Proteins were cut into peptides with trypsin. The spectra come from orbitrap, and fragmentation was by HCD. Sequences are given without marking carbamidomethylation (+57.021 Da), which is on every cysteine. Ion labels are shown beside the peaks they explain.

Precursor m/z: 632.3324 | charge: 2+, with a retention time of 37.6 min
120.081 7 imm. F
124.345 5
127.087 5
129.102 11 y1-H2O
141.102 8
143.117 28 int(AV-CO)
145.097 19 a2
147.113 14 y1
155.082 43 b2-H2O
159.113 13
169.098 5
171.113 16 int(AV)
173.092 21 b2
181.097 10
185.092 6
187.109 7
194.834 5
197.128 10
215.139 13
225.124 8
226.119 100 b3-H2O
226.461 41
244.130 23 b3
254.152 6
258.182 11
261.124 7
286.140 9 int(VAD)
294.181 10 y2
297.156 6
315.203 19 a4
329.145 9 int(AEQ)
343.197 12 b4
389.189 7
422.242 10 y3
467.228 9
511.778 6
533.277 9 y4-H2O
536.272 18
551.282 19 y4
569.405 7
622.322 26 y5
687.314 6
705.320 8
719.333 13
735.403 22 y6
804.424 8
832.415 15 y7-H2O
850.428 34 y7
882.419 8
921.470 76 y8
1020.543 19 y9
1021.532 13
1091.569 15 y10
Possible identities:
* ATAVADIAEQFK | 99%
Modifications: none
Chemical formula: C56H90N14O19
Calculated monoisotopic mass: 1262.6507 Da
Precursor mass error: -0.3 ppm
Cleavages seen: 10 of 11
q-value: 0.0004
Observed mass: 1262.650 Da
Stretches of unproven order: A1-T2